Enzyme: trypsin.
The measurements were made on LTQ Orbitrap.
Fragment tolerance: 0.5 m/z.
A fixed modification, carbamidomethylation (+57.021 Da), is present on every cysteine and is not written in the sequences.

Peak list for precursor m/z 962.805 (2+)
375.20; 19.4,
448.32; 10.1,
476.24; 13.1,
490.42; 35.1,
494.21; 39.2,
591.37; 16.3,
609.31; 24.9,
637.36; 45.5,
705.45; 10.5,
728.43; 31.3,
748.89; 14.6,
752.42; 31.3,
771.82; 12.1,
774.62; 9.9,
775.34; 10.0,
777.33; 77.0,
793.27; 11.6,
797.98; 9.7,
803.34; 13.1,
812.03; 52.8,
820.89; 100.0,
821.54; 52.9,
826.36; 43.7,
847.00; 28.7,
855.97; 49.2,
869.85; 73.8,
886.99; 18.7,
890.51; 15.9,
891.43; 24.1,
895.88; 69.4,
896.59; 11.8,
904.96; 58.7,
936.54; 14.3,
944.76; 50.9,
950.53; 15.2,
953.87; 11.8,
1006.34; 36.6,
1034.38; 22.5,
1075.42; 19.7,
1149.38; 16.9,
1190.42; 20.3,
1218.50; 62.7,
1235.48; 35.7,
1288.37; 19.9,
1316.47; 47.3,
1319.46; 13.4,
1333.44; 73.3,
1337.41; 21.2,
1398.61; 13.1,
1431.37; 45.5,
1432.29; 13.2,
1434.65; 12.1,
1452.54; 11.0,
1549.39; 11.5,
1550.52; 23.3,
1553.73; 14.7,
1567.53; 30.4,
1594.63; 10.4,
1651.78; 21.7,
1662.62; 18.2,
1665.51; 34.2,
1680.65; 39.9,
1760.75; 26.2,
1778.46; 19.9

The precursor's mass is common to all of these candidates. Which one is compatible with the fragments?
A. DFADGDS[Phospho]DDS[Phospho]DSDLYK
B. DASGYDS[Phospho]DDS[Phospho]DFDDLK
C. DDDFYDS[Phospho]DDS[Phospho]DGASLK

The answer is B. Matched ions (b and y): 3 for A, 22 for B and 5 for C.

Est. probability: 99%
Annotated peaks: y3 at 375.20, b5-18 at 476.24, y4 at 490.42, b5 at 494.21, b6-18 at 591.37, b6 at 609.31, y5 at 637.36, y12-98^2+ at 748.89, y6 at 752.42, y13-98^2+ at 777.33, b8-98 at 793.27, y12^2+ at 797.98, y14-98^2+ at 820.89, y13^2+ at 826.36, y14^2+ at 869.85, b8 at 891.43, y15-18^2+ at 896.59, y8-98 at 936.54, precursor-18^2+ at 953.87, b9 at 1006.34, y8 at 1034.38, b10-98 at 1075.42, y9 at 1149.38, b11-98 at 1190.42, y10-98 at 1218.50, b11 at 1288.37, y10 at 1316.47, y11-98 at 1333.44, b12-98 at 1337.41, y11 at 1431.37, y11 isotope at 1432.29, b13-98 at 1452.54, b13 at 1550.52, y13-98 at 1553.73, b14-98 at 1567.53, y12 at 1594.63, b14 at 1665.51, b15-98 at 1680.65, b15 at 1778.46